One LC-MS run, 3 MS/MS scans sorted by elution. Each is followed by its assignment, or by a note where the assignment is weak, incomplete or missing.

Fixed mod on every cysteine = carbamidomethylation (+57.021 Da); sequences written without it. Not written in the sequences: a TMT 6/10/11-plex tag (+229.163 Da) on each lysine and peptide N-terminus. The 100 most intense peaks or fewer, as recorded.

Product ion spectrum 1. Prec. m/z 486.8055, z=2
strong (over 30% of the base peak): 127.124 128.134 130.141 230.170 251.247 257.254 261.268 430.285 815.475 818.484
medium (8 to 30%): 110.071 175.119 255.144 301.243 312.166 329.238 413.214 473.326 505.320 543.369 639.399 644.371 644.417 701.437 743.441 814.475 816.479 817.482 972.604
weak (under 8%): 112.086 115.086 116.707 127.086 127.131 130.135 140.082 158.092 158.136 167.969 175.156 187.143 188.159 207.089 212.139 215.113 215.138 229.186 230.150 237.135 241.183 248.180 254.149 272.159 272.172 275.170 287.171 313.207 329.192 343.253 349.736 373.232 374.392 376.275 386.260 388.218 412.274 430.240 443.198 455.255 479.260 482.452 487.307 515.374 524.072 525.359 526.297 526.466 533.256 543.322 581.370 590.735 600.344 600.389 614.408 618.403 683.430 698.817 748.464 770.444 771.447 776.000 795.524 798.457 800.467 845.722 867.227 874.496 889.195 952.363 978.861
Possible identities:
1. VTITGPR (90%)
Molecular formula: C40[13C]4H78N11[15N]O12
Ion assignments: 112.09 (immonium R-NH3); 127.12 (reporter); 127.13 (reporter); 128.13 (reporter); 130.14 (reporter); 130.14 (reporter); 158.09 (y1-NH3); 175.12 (y1); 230.17 (intact tag); 254.15 (internal-ITG-H2O); 255.14 (y2-NH3); 272.16 (internal-ITG); 272.17 (y2); 301.24 (a1); 312.17 (y3-NH3); 329.19 (y3); 329.24 (b1); 412.27 (b2-H2O); 413.21 (y4-NH3); 430.24 (y4); 430.29 (b2); 515.37 (a3); 525.36 (b3-H2O); 526.30 (y5-NH3); 543.32 (y5); 543.37 (b3); 644.37 (y6); 644.42 (b4); 683.43 (b5-H2O); 701.44 (b5); 972.60 (parent)

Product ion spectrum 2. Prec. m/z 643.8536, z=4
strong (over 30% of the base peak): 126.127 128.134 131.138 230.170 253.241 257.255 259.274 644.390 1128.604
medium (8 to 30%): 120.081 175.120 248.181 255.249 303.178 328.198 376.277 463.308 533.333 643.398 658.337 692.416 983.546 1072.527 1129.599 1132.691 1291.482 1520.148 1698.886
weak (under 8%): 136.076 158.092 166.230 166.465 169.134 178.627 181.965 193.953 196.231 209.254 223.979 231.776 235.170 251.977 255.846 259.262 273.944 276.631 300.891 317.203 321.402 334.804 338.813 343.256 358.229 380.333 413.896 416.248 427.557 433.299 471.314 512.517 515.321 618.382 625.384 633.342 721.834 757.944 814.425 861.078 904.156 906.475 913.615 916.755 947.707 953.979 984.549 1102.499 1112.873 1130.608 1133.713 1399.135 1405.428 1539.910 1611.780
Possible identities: unassigned

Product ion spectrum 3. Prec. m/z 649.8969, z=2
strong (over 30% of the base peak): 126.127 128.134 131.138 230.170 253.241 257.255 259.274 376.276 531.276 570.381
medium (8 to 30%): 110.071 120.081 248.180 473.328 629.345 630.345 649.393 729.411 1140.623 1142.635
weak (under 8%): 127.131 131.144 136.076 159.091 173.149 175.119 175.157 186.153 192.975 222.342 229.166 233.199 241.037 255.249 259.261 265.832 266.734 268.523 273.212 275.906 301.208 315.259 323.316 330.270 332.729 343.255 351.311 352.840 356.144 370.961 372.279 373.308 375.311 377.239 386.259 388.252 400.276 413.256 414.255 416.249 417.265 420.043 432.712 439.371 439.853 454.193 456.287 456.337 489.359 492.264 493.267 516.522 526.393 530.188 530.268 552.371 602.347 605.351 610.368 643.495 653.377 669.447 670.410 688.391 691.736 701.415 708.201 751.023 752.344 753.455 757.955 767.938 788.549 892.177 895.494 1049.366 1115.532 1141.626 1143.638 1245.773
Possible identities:
1. WDVVPPK (85%)
Molecular formula: C57[13C]8H101N11[15N]2O14
Ion assignments: 126.13 (reporter); 127.13 (reporter); 128.13 (reporter); 131.14 (reporter); 131.14 (reporter); 159.09 (immonium W); 230.17 (intact tag); 376.28 (y1); 388.25 (a1); 416.25 (b1); 473.33 (y2); 531.28 (b2); 552.37 (y3-H2O); 570.38 (y3); 602.35 (a3); 630.35 (b3); 669.45 (y4); 701.42 (a4); 729.41 (b4)

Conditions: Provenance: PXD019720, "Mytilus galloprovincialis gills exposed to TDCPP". The sample under study is from Mytilus galloprovincialis. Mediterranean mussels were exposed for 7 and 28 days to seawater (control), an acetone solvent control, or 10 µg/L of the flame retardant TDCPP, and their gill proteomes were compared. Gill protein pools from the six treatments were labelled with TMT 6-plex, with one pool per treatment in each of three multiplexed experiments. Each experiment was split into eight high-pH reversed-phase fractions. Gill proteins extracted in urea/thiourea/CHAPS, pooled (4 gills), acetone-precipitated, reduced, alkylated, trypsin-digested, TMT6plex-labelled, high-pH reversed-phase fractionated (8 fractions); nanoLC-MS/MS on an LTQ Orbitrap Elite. Sample conditions: run type: fraction series; material: gills; mixed conditions: control, solvent control (acetone) and TDCPP 10 µg/L at 7 and 28 days; extract: high pH reversed-phase peptide fraction; fraction: fraction 6. The protease here was trypsin. The instrument used was LTQ Orbitrap Elite.